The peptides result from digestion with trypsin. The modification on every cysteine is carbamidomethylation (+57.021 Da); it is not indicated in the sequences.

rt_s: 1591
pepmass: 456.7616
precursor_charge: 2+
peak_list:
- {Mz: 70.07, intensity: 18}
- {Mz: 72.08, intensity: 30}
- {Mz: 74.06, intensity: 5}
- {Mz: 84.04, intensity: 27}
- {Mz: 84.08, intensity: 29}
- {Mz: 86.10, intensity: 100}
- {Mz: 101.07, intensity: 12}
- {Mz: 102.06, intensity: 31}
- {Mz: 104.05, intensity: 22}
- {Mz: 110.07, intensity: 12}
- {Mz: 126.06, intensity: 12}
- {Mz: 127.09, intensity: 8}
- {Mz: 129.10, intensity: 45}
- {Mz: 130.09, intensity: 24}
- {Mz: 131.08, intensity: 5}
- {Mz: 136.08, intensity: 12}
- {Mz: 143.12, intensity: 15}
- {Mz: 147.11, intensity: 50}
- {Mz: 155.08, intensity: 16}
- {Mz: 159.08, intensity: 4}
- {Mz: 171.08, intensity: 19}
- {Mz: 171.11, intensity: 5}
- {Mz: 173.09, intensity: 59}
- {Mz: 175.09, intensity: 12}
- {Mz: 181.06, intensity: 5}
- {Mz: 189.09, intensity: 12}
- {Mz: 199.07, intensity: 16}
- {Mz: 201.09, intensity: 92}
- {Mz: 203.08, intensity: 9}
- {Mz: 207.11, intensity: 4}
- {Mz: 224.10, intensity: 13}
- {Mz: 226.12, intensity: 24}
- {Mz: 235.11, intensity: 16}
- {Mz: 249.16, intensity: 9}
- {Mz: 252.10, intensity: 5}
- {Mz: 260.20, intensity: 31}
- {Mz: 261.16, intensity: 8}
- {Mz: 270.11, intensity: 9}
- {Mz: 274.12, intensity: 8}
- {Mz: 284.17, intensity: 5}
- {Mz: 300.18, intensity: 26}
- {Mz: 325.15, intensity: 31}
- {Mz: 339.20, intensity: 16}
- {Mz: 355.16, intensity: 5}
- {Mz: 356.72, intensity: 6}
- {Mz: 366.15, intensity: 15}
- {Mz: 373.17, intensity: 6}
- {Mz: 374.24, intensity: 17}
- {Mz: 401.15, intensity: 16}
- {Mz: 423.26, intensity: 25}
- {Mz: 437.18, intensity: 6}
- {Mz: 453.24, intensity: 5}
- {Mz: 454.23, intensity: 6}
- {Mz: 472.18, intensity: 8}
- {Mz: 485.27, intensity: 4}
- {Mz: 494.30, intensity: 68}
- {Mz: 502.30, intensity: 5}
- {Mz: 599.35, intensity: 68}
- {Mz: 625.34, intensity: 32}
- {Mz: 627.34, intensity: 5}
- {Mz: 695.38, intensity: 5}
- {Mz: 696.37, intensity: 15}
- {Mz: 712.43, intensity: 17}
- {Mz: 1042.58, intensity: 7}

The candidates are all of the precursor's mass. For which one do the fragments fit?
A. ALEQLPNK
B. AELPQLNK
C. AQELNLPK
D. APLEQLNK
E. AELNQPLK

Answer: B

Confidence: 0.99
Fragment assignments: 147.11 y1 | 261.16 y2 | 374.24 y3 | 502.30 y4 | 599.35 y5 | 300.18 y5^2 | 712.43 y6 | 356.72 y6^2 | 201.09 b2 | 129.10 y1-18 | 130.09 y1-17 | 485.27 y4-17 | 173.09 a2 | 339.20 internal LPQ | 453.24 internal PQLN | 70.07 immonium P | 84.04 immonium E-18 | 84.08 immonium K-17 | 86.10 immonium L/I | 101.07 immonium Q | 102.06 immonium E